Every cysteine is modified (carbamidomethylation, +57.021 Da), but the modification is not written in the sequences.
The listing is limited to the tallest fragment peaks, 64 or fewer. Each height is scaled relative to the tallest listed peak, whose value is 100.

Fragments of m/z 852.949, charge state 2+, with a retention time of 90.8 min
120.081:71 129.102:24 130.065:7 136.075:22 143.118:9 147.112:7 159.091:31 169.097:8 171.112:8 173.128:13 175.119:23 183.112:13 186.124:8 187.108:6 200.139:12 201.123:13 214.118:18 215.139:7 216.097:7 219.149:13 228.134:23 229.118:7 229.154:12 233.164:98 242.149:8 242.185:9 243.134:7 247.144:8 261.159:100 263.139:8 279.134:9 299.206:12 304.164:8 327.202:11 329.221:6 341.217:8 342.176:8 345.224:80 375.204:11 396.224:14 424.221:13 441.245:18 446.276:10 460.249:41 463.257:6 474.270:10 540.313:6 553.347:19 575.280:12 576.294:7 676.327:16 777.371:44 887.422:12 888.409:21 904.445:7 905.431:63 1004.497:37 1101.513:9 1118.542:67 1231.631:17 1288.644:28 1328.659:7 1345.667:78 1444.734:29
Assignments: 175.12 -> y1; 345.22 -> y3; 460.25 -> y4; 575.28 -> y5; 676.33 -> y6; 777.37 -> y7; 905.43 -> y8; 1004.50 -> y9; 1118.54 -> y10; 1231.63 -> y11; 1288.64 -> y12; 1345.67 -> y13; 1444.73 -> y14; 261.16 -> b2; 474.27 -> b5; 887.42 -> y8-H2O; 888.41 -> y8-NH3; 1101.51 -> y10-NH3; 233.16 -> a2; 446.28 -> a5; 143.12 -> int. GL-CO; 171.11 -> int. GL; 186.12 -> int. NV-CO; 200.14 -> int. LN-CO; 214.12 -> int. NV; 219.15 -> int. FV-CO; 228.13 -> int. LN; 247.14 -> int. FV; 304.16 -> int. FVG; 327.20 -> int. LNV; 342.18 -> int. NVQ; 120.08 -> imm F
Sequence: LFVGGLNVQTTDDGLR - almost certain, 99%
Formula: C74H121N21O25
Theoretical neutral mass: 1703.8842 Da
Share of listed intensity explained: 74%
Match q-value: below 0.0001
From protein: Zgc:77366 (hnrnpa0a, Q6NYB0)
Species: Danio rerio
Neutral mass: 1703.883 Da
Stretches of unproven order: L1-F2, G14-L15

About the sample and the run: The sample analysed here came from Danio rerio. Enzyme: trypsin. MS instrument: Q Exactive.